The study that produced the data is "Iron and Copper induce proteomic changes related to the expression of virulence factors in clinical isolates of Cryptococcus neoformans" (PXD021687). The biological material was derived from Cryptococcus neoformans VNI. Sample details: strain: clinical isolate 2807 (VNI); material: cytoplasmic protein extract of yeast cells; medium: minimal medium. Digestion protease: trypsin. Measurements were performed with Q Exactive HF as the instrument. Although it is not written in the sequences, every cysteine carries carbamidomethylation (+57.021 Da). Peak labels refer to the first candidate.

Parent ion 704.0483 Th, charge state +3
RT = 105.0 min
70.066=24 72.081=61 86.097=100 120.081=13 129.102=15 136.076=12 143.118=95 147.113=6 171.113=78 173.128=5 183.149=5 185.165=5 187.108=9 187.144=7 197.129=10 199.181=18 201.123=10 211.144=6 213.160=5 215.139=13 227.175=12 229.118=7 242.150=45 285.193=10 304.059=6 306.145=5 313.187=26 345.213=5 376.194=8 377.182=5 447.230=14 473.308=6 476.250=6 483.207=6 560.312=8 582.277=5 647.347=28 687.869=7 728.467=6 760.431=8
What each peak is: V immonium (72.081) | L/I immonium (86.097) | F immonium (120.081) | Y immonium (136.076) | a(2) (143.118) | b(2) (171.113) | internal IS-CO (173.128) | internal VI-CO (185.165) | internal IS (201.123) | internal VI (213.160) | b(3) (242.150) | a(4) (285.193) | internal AAY (306.145) | b(4) (313.187) | y(3) (376.194) | y(4) (447.230) | b(5) (476.250) | y(5) (560.312) | y(6) (647.347) | y(13)^2+ (687.869) | y(7) (760.431)
Likeliest peptide: AVAAYFISQGDKVISLANSR (99%)
Chemical formula: C94H152N26O29
Calculated mass: 2109.1219 Da
Mass error: +0.6 ppm
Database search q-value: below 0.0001
Precursor neutral mass: 2109.123 Da